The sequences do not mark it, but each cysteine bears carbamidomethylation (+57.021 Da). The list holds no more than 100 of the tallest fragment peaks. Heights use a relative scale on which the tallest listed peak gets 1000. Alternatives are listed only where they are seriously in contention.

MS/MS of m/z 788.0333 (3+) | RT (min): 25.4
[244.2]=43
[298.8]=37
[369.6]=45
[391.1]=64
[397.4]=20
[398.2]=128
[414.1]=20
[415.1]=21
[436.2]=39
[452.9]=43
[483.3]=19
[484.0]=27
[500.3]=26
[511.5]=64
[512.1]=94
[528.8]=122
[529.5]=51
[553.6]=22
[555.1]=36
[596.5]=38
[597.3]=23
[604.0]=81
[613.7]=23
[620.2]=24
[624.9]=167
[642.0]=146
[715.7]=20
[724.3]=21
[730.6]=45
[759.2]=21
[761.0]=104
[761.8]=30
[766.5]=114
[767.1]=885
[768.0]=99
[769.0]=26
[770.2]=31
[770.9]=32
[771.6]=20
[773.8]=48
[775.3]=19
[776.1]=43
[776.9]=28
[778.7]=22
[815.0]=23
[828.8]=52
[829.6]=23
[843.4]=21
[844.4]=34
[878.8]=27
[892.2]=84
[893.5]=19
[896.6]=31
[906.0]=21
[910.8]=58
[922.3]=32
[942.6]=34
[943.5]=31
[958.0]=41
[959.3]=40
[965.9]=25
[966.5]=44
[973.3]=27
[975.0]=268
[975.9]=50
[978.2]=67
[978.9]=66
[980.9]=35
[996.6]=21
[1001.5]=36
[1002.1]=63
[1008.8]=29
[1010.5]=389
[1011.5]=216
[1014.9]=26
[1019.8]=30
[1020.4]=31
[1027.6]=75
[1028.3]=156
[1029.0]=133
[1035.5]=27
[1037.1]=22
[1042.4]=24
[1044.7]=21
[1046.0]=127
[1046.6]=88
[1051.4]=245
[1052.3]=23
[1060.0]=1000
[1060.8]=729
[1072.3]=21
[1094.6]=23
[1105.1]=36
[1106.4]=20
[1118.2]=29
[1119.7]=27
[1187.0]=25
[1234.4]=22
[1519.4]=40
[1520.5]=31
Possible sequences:
- SSTQGRGTFSM(+15.99)TFDHYEAVPK: 99%
PTMs: oxidation on M11
Formula: C102H152N28O35S
Theoretical neutral mass: 2361.0696 Da
Explained intensity: 26%
Cleavages seen: 7 of 20
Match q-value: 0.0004
Source protein: Elongation factor G (fusA, A0A2T5IP98)
Protein positions: 660-680
Protein's organism: Trichococcus patagoniensis
Assignments: 244.2 = y2 +PK, 843.4 = y7, 604.0 = y10^2 +TFD, 1094.6 = y19^2, 775.3 = b8, 975.0 = b17^2, 1010.5 = b18^2 +A, 1060.0 = b19^2 +V, 1051.4 = b19-18^2 or b19-17^2

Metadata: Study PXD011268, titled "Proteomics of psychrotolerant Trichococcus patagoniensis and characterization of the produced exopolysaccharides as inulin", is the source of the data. Species sampled: Trichococcus patagoniensis. Recorded for this sample: strain: DSM 18806T; material: cells; treatment: growth at 0 °C; extract: French press lysate, in-gel tryptic digest; fraction: gel slice b. Digestion enzyme: trypsin. The mass spectrometer used was LTQ Orbitrap, with CID as the fragmentation method. MS2 resolution: low (0.5 m/z tolerance).